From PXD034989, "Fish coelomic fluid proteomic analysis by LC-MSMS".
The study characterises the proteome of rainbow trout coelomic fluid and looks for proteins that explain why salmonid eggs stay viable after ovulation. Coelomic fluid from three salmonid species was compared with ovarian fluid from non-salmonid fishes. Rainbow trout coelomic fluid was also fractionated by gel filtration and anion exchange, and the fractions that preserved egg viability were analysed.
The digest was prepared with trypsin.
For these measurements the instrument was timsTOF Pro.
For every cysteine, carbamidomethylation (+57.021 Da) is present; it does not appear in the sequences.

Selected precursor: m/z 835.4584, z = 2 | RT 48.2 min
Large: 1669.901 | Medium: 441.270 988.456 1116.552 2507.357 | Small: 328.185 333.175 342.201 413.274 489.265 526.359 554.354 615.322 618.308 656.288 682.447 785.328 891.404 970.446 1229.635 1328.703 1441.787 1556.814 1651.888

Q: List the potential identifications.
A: IDLVIKPGTDEGVEGK (prob. 0.99)

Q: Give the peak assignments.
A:
internal DLV	328.19
y3	333.18
b3	342.20
a4	413.27
b4	441.27
y5	489.27
a5	526.36
b5	554.35
y12 2+	615.32
y6	618.31
b6	682.45
y9	891.40
y10-H2O	970.45
y10	988.46
y11	1116.55
y12	1229.64
y13	1328.70
y14	1441.79
y15	1556.81
precursor	1669.90

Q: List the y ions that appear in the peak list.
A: y3, y5, y6, y9, y10, y11, y12, y13, y14 and y15.

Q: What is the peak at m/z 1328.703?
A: The peak at m/z 1328.703 belongs to y13, i.e. the last 13 residues (VIKPGTDEGVEGK), charge 1+.

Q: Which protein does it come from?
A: Complement C3 (c3, P98093, Oncorhynchus mykiss), residues 1538 to 1553 (other genes whose proteins hold it: 1).